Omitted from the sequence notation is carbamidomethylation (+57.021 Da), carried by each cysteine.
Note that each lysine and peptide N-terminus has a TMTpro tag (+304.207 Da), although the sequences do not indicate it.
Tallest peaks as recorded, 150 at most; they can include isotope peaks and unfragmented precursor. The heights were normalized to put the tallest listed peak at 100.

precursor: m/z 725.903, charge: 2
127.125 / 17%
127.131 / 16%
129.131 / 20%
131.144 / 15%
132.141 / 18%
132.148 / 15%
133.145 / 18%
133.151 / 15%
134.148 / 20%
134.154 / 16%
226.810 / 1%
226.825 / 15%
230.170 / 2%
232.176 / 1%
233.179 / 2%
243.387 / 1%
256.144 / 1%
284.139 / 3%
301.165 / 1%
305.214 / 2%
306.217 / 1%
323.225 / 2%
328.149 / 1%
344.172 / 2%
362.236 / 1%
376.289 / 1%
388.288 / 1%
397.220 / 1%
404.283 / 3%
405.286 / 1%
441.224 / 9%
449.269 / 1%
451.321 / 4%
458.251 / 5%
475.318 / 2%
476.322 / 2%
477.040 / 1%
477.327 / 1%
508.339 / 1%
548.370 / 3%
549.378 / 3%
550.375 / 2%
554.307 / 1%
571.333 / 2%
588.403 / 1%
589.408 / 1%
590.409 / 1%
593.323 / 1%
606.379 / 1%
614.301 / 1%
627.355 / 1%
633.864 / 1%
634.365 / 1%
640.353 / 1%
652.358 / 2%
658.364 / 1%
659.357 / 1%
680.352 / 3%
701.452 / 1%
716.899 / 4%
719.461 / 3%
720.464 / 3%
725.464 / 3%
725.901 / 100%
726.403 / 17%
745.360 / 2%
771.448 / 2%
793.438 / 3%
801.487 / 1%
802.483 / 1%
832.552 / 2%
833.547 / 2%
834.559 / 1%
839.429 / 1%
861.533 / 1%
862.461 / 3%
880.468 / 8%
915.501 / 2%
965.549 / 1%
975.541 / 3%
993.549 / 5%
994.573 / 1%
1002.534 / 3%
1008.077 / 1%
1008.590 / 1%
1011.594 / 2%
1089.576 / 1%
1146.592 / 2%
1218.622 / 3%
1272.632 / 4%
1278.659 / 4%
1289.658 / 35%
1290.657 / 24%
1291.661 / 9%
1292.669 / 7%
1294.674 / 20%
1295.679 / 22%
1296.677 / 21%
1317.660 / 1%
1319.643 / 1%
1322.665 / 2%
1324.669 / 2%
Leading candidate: GSSGSLSLPWR (confident)
Modified residues: only the fixed ones; Calculated monoisotopic mass: 1449.7901 Da; Share of listed intensity explained: 59%; Bond coverage: 8 of 10; Source protein: Putative lipoprotein (Bd0296, Q6MR05); Protein positions: 1657-1667; Species: Bdellovibrio bacteriovorus; Precursor neutral mass: 1449.791 Da; Order not fixed by the main ion series: P9-R11
What each peak is:
* 127.125 = tag reporter
* 127.131 = tag reporter
* 129.131 = tag reporter
* 131.144 = tag reporter
* 132.141 = tag reporter
* 132.148 = tag reporter
* 133.145 = tag reporter
* 133.151 = tag reporter
* 134.148 = tag reporter
* 134.154 = tag reporter
* 305.214 = whole tag
* 306.217 = whole tag iso1
* 344.172 = y2-NH3+
* 362.236 = b1+
* 397.220 = int LPW
* 441.224 = y3-NH3+
* 449.269 = b2+
* 458.251 = y3+
* 554.307 = y4-NH3+
* 571.333 = y4+
* 593.323 = b4+
* 640.353 = y5-H2O+
* 652.358 = a5+
* 658.364 = y5+
* 680.352 = b5+
* 716.899 = prec-H2O++
* 725.901 = prec++
* 726.403 = prec++ iso1
* 771.448 = y6+
* 793.438 = b6+
* 862.461 = b7-H2O+
* 880.468 = b7+
* 915.501 = y8+
* 975.541 = b8-H2O+
* 993.549 = b8+
* 1002.534 = y9+
* 1089.576 = y10+

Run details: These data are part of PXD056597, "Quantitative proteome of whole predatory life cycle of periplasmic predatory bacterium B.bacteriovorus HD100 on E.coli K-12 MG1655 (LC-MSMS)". Sampled organism(s): Bdellovibrio bacteriovorus HD100. Experimental condition: strain: HD100 and K-12 MG1655; material: cell pellet; genotype: wild type; medium: Ca/HEPES buffer. Protease for the digest: trypsin. Mass spectrometer used: Orbitrap Fusion Lumos.